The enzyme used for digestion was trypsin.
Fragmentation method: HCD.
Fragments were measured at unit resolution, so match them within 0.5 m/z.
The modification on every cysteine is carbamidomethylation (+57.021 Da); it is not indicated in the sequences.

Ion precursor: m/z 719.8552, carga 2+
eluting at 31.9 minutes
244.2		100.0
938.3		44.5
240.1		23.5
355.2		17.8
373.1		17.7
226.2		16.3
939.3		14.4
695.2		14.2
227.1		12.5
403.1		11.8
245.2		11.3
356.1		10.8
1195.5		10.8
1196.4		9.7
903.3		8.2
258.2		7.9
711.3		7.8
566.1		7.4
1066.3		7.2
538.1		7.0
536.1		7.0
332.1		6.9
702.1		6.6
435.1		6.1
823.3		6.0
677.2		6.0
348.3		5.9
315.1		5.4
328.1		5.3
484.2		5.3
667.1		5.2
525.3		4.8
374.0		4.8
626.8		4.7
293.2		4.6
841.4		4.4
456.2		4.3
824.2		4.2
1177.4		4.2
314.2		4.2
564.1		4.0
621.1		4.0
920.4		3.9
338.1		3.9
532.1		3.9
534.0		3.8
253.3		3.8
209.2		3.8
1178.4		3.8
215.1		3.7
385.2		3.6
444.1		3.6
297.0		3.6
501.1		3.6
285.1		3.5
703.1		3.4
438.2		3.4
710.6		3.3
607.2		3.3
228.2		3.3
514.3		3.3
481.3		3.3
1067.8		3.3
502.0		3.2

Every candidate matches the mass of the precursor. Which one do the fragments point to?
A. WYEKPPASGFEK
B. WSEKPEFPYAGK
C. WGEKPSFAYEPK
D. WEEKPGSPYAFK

C, namely WGEKPSFAYEPK.

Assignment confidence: confident, 99%
Interpreted peaks: 244.2 (y2), 355.2 (y3-H2O or b3-H2O), 373.1 (b3 or y3), 484.2 (b4-NH3), 501.1 (b4), 536.1 (y4), 607.2 (y5), 626.8 (y11²⁺), 823.3 (y7-H2O), 841.4 (y7), 903.3 (b8), 920.4 (y8-H2O), 938.3 (y8), 939.3 (y8+i), 1195.5 (y10 or b10)